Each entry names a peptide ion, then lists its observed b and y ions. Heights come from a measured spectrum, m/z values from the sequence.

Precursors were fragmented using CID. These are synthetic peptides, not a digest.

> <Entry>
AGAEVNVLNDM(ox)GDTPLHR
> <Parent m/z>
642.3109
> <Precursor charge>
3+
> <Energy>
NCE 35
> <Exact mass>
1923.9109
Peak	Product m/z	relative abundance	ion
1	749.3594	1000	y13++
2	798.8936	782	y14++
3	863.4149	371	y15++
4	586.2617	219	y10++
5	692.3379	193	y12++
6	898.9334	147	y16++
7	428.2140	101	b5
8	927.4442	89	y17++
9	522.3147	84	y4
10	623.3624	78	y5
11	329.1456	71	b4
12	471.7267	57	y8++
13	529.2402	53	y9++
14	312.1779	44	y2
15	312.1848	44	y5++
16	754.4094	33	b8
17	542.2569	32	b6
18	795.4108	28	y7
19	200.1030	19	b3
20	1057.4731	18	y9
21	738.3893	16	y6
22	875.9069	15	b17++
23	942.4462	15	y8
24	425.2619	15	y3
25	868.4523	12	b9
26	398.2090	10	y7++
27	261.6610	9	y4++
28	983.4792	8	b10
29	1302.5631	7	b13
30	369.6983	6	y6++
31	1171.5160	5	y10
32	213.1346	4	y3++
33	1403.6107	3	b14
34	1284.6001	2	y11
35	1130.5146	1	b11
36	1187.5361	1	b12
37	642.8037	1	y11++
END

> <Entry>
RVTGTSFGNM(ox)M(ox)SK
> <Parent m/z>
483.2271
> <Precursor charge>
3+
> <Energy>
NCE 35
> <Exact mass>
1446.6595
Peak	Product m/z	relative abundance	ion
1	699.2800	1000	y6
2	423.6779	788	y7++
3	602.3256	687	b6
4	642.2585	657	y5
5	350.1436	581	y6++
6	403.7114	503	b8++
7	651.2843	380	b12++
8	467.1939	356	y8++
9	749.3940	286	b7
10	375.2007	254	b7++
11	515.2936	241	b5
12	607.7682	199	b11++
13	534.2505	185	b10++
14	321.6329	169	y5++
15	357.2245	164	b3
16	460.7329	119	b9++
17	381.1802	116	y3
18	528.2156	114	y4
19	846.3484	86	y7
20	414.2459	65	b4
21	234.1448	61	y2
22	806.4155	49	b8
23	147.1128	43	y1
24	301.6665	34	b6++
25	517.7177	24	y9++
26	596.7523	20	y11++
27	256.1768	18	b2
28	264.6115	12	y4++
29	933.3805	7	y8
30	920.4584	6	b9
31	546.2285	6	y10++
32	258.1505	3	b5++
33	191.0938	2	y3++
END

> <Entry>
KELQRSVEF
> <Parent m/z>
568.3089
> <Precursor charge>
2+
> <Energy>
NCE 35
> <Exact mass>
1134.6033
Peak	Product m/z	relative abundance	ion
1	485.7694	1000	b8++
2	1007.5156	654	y8
3	878.4730	646	y7
4	841.4890	356	b7
5	421.2481	260	b7++
6	765.3890	186	y6
7	637.3304	165	y5
8	970.5316	74	b8
9	655.3886	70	b5
10	371.2289	56	b3
11	258.1448	55	b2
12	742.4206	42	b6
13	295.1288	38	y2
14	166.0863	33	y1
15	481.2293	22	y4
16	499.2875	18	b4
17	328.1979	9	b5++
18	394.1973	4	y3
19	250.1474	2	b4++
END

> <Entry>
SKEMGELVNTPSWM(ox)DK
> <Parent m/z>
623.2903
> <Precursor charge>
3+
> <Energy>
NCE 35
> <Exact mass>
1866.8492
Peak	Product m/z	relative abundance	ion
1	779.3392	1000	y6
2	545.2659	748	b10++
3	595.2545	676	y4
4	874.4339	413	b8
5	390.1733	407	y6++
6	775.3655	338	b7
7	861.3791	331	b15++
8	988.4768	255	b9
9	994.4299	200	y8
10	437.7206	186	b8++
11	662.2814	183	b6
12	494.7420	172	b9++
13	497.7186	160	y8++
14	547.2527	156	y9++
15	880.3869	147	y7
16	1089.5245	137	b10
17	476.2173	122	b4
18	682.2865	103	y5
19	440.6971	101	y7++
20	762.3471	97	y13++
21	216.1343	92	b2
22	803.8657	92	b14++
23	533.2388	92	b5
24	730.3480	76	b13++
25	388.1864	60	b7++
26	262.1397	53	y2
27	409.1751	47	y3
28	345.1768	37	b3
29	668.3161	36	y11++
30	637.3083	32	b12++
31	298.1309	28	y4++
32	267.1230	20	b5++
33	205.0912	8	y3++
34	1093.4983	7	y9
35	1206.5823	6	y10
36	1186.5773	6	b11
END